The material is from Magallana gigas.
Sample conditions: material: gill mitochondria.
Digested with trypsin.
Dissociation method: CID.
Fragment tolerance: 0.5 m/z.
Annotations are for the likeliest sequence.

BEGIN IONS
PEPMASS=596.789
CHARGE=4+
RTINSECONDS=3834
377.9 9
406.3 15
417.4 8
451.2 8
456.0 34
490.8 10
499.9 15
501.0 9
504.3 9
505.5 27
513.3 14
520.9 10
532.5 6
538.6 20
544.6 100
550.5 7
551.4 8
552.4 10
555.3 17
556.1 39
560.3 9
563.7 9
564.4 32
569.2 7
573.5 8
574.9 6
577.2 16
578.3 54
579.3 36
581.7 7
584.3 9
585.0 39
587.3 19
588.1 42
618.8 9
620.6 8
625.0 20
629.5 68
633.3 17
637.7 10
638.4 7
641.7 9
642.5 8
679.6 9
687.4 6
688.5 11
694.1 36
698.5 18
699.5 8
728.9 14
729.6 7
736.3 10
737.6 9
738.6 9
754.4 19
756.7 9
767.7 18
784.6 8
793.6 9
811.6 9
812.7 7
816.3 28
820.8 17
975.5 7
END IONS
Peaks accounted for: 456.0 [y10++], 505.5 [y11++], 556.1 [y12++], 629.5 [y13++], 694.1 [y14++], 767.7 [y15++], 816.3 [y16++], 544.6 [y16+++], 573.5 [y17+++], 513.3 [b4], 754.4 [b7], 377.9 [b7++], 499.9 [b9++], 564.4 [b10++], 637.7 [b11++], 688.5 [b12++], 736.3 [b7-H2O]
Proposed peptide: DM[+15.9949]HIPGSPFEFTVGPITGGGSHK
Assignment confidence: good, 90%
Modified residues: oxidation on M2
Formula: C106H158N28O33S
Monoisotopic mass: 2383.1267 Da
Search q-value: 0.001
Residues the ladder does not order: D1-I4, P5-G6, G14-K23